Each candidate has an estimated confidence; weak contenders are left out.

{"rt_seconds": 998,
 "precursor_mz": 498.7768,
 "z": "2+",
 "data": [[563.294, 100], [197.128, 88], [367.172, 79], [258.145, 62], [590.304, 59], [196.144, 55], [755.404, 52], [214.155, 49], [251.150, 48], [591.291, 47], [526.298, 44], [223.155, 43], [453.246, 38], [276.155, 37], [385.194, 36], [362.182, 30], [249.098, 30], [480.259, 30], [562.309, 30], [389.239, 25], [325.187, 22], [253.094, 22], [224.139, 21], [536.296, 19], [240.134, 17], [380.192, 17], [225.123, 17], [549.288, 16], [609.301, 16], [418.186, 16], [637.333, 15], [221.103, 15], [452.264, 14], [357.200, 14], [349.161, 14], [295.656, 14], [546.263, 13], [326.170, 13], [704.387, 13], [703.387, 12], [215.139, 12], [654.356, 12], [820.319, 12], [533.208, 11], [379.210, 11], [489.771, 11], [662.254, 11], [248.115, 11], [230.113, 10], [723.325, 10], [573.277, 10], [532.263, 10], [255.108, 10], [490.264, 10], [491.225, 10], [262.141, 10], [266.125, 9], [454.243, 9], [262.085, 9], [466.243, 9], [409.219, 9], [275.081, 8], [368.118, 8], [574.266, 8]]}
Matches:
#1 QLTQHIEK - 0.99
Modifications: none; Intensity explained: 48%; Bonds covered: 5 of 7; Source protein: Coiled-coil domain-containing protein 39 (LMXM_30_0230, E9B1H3); Position in protein: 171-178; Order not shown by the fragments: Q1-L2, E7-K8
Annotation:
ion	m/z
a2	214.16
b2-H2O	224.14
b2-NH3	225.12
y2-H2O	258.15
y2	276.16
b5-H2O++	295.66
b3-H2O	325.19
b3-NH3	326.17
int(TQH-H2O)	349.16
int(HIE-H2O)	362.18
int(TQH)	367.17
int(QHI)	379.21
int(HIE)	380.19
y3	389.24
b4-H2O	453.25
int(LTQH)	480.26
prec-H2O++	489.77
prec-NH3++	490.26
y4	526.30
b5-H2O	590.30
b5-NH3	591.29
y5-NH3	637.33
y5	654.36
b6-H2O	703.39
y6	755.40
Probably mixed in: GNTC[+57.0215]PGYAR, charge 2, m/z 498.22; its peaks: y3 409.22, y4 466.24, y5 563.29, y6 723.33

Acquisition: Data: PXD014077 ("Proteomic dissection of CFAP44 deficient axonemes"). The sample was prepared from Leishmania mexicana MHOM/GT/2001/U1103. Sample details: strain: MHOM/GT/2001/U1103 Cas9 T7; material: flagellar skeletons (axonemes) of promastigotes; genotype: parental (Cas9 T7); extract: detergent- and salt-insoluble flagellar skeleton fraction. The enzyme used for digestion was trypsin. Instrument: Q Exactive (fragmentation by HCD).